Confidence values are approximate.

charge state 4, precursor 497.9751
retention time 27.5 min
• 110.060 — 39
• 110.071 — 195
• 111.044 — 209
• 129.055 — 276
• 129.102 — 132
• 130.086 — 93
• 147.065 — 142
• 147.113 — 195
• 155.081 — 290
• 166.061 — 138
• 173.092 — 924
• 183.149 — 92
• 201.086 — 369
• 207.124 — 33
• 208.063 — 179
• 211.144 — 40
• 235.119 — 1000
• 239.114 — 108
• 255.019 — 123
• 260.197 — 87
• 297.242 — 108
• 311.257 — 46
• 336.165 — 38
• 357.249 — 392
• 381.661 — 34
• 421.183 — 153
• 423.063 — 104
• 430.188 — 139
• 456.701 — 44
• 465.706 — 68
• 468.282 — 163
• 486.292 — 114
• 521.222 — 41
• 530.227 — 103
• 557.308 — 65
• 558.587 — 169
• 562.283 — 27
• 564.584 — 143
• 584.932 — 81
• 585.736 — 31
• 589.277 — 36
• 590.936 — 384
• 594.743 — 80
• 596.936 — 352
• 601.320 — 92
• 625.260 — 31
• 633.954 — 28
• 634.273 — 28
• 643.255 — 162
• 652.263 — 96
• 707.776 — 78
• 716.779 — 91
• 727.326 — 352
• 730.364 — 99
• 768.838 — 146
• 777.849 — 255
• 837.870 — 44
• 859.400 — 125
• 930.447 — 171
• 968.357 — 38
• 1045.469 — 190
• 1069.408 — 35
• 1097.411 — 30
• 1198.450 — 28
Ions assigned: y1 +K = 147.113, y2 +L = 260.197, y3 +P = 357.249, y4 +E = 486.292, y5 +D = 601.320, y6 +E = 730.364, y7 +E = 859.400, y8 +A = 930.447, y9 +D = 1045.469, y13 2+ = 727.326, y14 2+ +T = 777.849, y15 3+ +H = 564.584, y16 3+ +P = 596.936, b2 +AE = 201.086, b10 2+ = 530.227, y1-H2O = 129.102, y1-NH3 = 130.086, y4-H2O = 468.282, y14-H2O 2+ = 768.838, y15-NH3 2+ = 837.870, b10-H2O 2+ = 521.222, a2 = 173.092, int(PL-CO) = 183.149, int(PH-CO) = 207.124, int(PL) = 211.144, int(PH) = 235.119, int(HT) = 239.114, int(PHT) = 336.165, immonium H = 110.071
Candidates, best first:
1. AEPHTPSSHDAEEDEPLK: 0.99
Molecular formula: C83H125N23O34; Matched intensity: 63%; Source protein: Serine/threonine-protein phosphatase 6 regulatory ankyrin repeat subunit C (ANKRD52, Q8NB46); Observed mass: 1987.871 Da; Order not fixed by the main ion series: A1-E2, P6-H9

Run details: The sample originates from Homo sapiens. Proteolysis: trypsin. Fragmentation: HCD.